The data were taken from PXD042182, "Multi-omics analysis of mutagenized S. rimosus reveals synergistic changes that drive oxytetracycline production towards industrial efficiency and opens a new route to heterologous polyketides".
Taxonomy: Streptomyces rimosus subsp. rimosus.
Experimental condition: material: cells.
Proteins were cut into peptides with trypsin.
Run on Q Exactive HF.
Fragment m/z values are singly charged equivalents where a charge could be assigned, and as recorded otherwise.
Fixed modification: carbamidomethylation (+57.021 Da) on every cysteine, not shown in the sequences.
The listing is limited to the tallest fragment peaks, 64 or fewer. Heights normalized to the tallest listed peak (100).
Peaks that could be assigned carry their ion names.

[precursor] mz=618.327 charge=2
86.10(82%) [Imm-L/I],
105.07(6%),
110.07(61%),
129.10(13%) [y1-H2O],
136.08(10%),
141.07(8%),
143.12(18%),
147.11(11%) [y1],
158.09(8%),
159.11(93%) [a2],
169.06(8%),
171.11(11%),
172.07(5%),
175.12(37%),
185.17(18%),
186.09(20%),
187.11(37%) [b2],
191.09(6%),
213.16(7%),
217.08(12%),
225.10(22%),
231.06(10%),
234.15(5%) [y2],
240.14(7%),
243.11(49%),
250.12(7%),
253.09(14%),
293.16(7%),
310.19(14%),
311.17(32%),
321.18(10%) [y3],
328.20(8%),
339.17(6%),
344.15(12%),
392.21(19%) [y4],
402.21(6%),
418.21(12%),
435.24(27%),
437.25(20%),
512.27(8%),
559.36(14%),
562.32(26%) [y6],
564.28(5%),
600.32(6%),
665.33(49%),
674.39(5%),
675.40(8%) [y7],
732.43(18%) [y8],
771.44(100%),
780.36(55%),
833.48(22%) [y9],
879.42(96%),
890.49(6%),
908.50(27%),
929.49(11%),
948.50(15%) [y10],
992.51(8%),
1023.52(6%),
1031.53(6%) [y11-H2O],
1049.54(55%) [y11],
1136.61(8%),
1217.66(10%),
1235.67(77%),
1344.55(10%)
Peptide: SVTDTGIGIASSK
How sure: 99%
PTMs: none
Cleavages seen: 10 of 12
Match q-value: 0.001
Protein: histidine kinase (rcsC, A0ABY3YXY5)
Residues: 1533-1545
Cleavage: one end was not made by the enzyme